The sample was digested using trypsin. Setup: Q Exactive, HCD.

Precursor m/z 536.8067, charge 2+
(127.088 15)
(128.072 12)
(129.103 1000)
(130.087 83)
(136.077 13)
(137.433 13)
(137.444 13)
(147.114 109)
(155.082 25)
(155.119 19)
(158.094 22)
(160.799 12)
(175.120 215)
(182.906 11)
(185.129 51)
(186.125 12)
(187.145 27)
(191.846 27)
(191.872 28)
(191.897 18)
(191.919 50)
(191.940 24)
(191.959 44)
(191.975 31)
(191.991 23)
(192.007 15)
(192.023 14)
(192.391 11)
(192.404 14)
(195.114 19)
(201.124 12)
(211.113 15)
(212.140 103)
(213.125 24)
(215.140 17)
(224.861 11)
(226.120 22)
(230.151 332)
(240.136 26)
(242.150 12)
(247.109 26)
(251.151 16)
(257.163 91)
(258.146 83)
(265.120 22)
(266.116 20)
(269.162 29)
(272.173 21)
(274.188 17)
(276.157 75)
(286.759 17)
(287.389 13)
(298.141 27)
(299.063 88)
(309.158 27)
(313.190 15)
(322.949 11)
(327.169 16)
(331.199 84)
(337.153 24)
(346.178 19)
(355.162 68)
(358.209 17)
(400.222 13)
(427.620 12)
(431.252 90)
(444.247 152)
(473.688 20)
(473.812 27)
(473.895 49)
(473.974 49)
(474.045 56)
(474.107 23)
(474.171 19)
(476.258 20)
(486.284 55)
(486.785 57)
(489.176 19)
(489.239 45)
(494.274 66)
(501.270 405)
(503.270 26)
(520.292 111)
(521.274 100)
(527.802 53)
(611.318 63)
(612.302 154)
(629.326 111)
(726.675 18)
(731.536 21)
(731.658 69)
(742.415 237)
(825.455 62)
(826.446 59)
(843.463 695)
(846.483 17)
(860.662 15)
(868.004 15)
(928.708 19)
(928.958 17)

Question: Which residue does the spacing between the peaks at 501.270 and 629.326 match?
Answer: Peak-to-peak difference 128.056; matches glutamine (Q), residue mass 128.059.

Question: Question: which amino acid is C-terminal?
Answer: Lysine (K).

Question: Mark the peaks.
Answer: y1 +K at 147.11 | y2 +E at 276.16 | y4 +PA at 444.25 | y5 +G at 501.27 | y6 +Q at 629.33 | y7 +L at 742.42 | y8 +T at 843.46 | y9 2+ +K at 486.28 | b2 +TK at 230.15 | b3 +T at 331.20 | y1-H2O at 129.10 | y1-NH3 at 130.09 | y2-H2O at 258.15 | y6-H2O at 611.32 | y6-NH3 at 612.30 | y8-H2O at 825.46 | b2-H2O at 212.14 | b2-NH3 at 213.13 | b3-H2O at 313.19 | precursor-H2O 2+ at 527.80 | int(GP-CO) at 127.09 | int(GP) at 155.08 | int(TL-CO) at 187.15 | int(TL) at 215.14 | int(GPA) at 226.12 | int(LQ) at 242.15 | int(PAE) at 298.14 | int(GPAE) at 355.16 | int(TLQG) at 400.22 | y9 2+ 13C at 486.79

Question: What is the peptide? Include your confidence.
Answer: TKTLQGPAEK, 99%